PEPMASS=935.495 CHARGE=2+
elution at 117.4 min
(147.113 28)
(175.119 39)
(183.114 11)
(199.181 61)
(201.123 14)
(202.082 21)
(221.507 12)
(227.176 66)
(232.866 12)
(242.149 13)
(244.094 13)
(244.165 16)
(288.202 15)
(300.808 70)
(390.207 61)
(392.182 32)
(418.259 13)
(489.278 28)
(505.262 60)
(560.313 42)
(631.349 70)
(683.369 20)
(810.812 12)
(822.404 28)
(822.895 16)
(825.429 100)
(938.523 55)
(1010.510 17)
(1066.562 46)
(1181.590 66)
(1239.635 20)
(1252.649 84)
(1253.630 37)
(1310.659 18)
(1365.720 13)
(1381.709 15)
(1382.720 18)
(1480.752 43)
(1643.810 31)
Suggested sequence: LLYDLADQLH(+57.02)AAVGASR
Match probability: 90%
Modified residues: carbamidomethylation on H10; Theoretical neutral mass: 1868.9745 Da; Backbone bonds with an ion: 12 of 16; Order not shown by the fragments: Y3-D4, G14-S16
Explained peaks: 825.429 -> y(8) | 1252.649 -> y(12) | 631.349 -> y(7) | 1181.590 -> y(11) | 227.176 -> b(2) | 390.207 -> y(4) | 199.181 -> a(2) | 505.262 -> b(4) | 938.523 -> y(9) | 1066.562 -> y(10) | 1480.752 -> b(13) | 560.313 -> y(6) | 175.119 -> y(1) | 392.182 -> internal LYD | 1643.810 -> y(15) | 822.404 -> y(15)^2 | 489.278 -> y(5) | 1239.635 -> b(10) | 683.369 -> y(13)^2 | 1310.659 -> b(11) | 1382.720 -> b(12) isotope | 1381.709 -> b(12) | 242.149 -> internal QL | 1365.720 -> y(13) | 244.094 -> internal DQ

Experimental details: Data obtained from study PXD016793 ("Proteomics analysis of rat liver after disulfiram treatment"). Sample: Rattus norvegicus. Recorded for this sample: strain: Sprague-Dawley; material: liver; treatment: none (standard diet alone); dose: 0 mg/kg body weight; medium: standard diet; time: 12 weeks. Proteolytic enzyme: trypsin. Instrument and fragmentation method: Q Exactive, HCD.